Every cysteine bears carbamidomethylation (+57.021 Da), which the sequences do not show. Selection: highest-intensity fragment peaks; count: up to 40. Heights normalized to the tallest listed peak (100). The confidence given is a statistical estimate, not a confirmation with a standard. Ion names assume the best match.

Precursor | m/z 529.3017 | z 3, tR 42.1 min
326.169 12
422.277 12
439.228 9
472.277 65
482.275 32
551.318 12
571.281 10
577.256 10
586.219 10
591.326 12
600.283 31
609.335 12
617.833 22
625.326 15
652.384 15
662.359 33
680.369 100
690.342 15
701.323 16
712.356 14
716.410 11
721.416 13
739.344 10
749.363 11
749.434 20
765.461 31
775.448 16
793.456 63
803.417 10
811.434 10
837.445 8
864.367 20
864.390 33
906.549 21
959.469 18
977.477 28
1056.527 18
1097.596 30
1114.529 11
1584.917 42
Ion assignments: b6 at 680.37; b7 at 793.46; b6-H2O at 662.36; b4 at 482.28; a7 at 765.46; b8 at 906.55; b7-H2O at 775.45; b3 at 326.17; y4 at 551.32; y3 at 422.28
Proposed sequence: (pyro)-QTLRPTLLEEFKK
Match confidence: very strong, 99%
Calculated mass: 1584.8875 Da; Mass error: -2.7 ppm; Share of listed intensity explained: 38%; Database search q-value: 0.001; Observed mass: 1584.883 Da; Residues the ladder does not order: Q1-L3, P5-T6, F11-K13

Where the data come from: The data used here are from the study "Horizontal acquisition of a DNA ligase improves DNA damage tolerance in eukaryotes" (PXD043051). Sample: Adineta vaga. Recorded for this sample: material: whole animal soluble protein extract. Proteolysis was carried out with trypsin. Acquisition was done on timsTOF Pro.